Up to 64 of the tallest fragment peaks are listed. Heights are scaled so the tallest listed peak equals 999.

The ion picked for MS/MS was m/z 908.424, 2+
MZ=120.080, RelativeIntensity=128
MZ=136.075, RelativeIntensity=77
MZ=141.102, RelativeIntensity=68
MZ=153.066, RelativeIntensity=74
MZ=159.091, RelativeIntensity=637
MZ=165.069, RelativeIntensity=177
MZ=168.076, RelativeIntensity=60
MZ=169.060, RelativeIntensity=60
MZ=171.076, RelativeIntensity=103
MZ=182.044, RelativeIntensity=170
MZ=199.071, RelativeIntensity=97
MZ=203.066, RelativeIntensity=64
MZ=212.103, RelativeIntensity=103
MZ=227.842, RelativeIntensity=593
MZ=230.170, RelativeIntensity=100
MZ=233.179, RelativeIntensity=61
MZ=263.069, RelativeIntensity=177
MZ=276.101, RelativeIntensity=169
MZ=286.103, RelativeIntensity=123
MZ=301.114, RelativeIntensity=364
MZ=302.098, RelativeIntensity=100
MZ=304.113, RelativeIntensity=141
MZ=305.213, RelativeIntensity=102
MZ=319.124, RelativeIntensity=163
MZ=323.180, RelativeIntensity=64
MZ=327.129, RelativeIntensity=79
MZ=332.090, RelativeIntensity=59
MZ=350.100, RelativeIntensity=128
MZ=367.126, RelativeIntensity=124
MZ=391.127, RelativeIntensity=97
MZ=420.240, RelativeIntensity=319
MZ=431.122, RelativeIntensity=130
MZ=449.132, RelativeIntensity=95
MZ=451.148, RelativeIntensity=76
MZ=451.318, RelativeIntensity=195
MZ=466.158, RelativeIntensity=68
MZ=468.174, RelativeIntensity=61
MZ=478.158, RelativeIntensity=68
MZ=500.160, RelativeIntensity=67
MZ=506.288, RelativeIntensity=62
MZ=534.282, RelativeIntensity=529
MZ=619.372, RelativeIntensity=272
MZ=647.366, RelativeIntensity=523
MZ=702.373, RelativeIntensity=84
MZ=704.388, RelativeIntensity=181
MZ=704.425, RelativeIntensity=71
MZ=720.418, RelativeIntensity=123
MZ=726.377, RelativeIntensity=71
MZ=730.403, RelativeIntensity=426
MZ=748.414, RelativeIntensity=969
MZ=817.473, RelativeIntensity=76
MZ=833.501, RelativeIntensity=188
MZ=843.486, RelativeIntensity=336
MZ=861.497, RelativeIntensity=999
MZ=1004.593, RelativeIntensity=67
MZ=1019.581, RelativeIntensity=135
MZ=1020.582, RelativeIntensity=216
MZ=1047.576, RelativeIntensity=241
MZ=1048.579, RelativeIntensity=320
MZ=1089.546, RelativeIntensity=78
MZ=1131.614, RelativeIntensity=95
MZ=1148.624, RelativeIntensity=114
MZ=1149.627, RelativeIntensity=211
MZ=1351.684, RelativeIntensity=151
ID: [TMTpro]-DNLTLWTSDM[Oxidation]QGD, 99%
Modifications: a TMTpro tag on the N-terminus and oxidation on M10
Elemental formula: C70[13C]7H119N17[15N]2O29S
Explained intensity: 65%
Bonds covered: 9 of 12
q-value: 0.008
Source protein: 14-3-3 protein epsilon (YWHAE, P62258)
Protein positions: 226-238
Protein's organism: Homo sapiens
Peak labels: 159.091: imm W | 203.066: internal SD | 263.069: internal DM[Oxidation] | 276.101: internal M[Oxidation]Q | 286.103: internal TSD-H2O | 301.114: y3-H2O | 302.098: y3-NH3 | 304.113: internal TSD | 305.213: cleaved tag | 319.124: y3 | 332.090: internal SDM[Oxidation]-H2O | 350.100: internal SDM[Oxidation] | 391.127: internal DM[Oxidation]Q | 420.240: b1 | 449.132: y4-NH3 | 451.148: internal TSDM[Oxidation] | 466.158: y4 | 478.158: internal SDM[Oxidation]Q | 506.288: a2 | 534.282: b2 | 619.372: a3 | 647.366: b3 | 720.418: a4 | 730.403: b4-H2O | 748.414: b4 | 833.501: a5 | 843.486: b5-H2O | 861.497: b5 | 1019.581: a6 | 1047.576: b6 | 1148.624: b7

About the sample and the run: The sample was sourced from Homo sapiens. Experimental condition: method: TMTpro 18-plex, Orbitrap HCD MS2. Proteolysis: trypsin. Fragmentation was carried out by HCD.